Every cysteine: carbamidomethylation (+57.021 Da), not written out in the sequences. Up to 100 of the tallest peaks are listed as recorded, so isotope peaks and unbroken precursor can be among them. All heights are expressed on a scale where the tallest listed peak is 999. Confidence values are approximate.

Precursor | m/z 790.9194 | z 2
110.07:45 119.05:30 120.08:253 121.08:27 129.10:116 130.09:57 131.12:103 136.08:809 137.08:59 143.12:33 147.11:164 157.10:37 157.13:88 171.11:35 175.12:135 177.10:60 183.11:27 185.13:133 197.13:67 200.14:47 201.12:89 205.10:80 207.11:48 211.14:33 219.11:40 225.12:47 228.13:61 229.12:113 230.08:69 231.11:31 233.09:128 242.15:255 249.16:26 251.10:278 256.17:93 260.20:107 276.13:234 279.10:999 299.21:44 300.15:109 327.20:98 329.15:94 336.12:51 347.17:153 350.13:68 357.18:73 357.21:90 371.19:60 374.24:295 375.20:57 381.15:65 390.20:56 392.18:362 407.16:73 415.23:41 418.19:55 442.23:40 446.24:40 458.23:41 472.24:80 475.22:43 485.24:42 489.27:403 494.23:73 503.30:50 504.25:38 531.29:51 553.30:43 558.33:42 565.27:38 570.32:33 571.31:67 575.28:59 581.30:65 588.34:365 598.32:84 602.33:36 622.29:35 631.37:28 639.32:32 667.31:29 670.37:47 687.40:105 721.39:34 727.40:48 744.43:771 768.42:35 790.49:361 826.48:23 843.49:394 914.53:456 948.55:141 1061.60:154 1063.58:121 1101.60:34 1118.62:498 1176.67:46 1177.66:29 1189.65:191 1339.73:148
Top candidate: YDLAGFAVGVVDNLK
P(correct): 0.99
Modified residues: none
Mass error: -0.2 ppm
Share of listed intensity explained: 76%
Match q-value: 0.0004
Residues the ladder does not order: Y1-D2
Peak labels: 120.08 (imm F), 121.08 (imm F M+1), 129.10 (y1-H2O), 130.09 (y1-NH3), 136.08 (imm Y), 137.08 (imm Y M+1), 143.12 (int AV-CO), 147.11 (y1), 157.10 (int VG), 157.13 (int LA-CO), 171.11 (int AV), 177.10 (int GF-CO), 185.13 (int LA), 200.14 (int NL-CO), 201.12 (int DL-CO), 205.10 (int GF), 219.11 (int FA), 228.13 (int NL), 229.12 (int DL), 230.08 (int DN), 242.15 (int LAG), 251.10 (a2), 256.17 (int VGV), 260.20 (y2), 276.13 (int AGF), 279.10 (b2), 300.15 (int DLA), 327.20 (int AVGV), 329.15 (int VDN), 347.17 (int AGFA), 357.18 (int DLAG), 357.21 (y3-NH3), 371.19 (int GVVD), 374.24 (y3), 375.20 (int GFAV), 392.18 (b3), 442.23 (int VDNL), 472.24 (y4-NH3), 489.27 (y4), 570.32 (y5-H2O), 571.31 (y5-NH3), 588.34 (y5), 639.32 (a6), 667.31 (b6), 670.37 (y6-NH3), 687.40 (y6), 727.40 (y7-NH3), 744.43 (y7), 843.49 (y8), 914.53 (y9), 1061.60 (y10), 1101.60 (y11-NH3), 1118.62 (y11), 1189.65 (y12)

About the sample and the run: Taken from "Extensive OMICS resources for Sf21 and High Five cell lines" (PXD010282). Organisms in this study: Spodoptera frugiperda and Trichoplusia ni. Digest: trypsin. These are deconvoluted peaks, so an ion of higher charge, the precursor included, can appear at its 1+ m/z.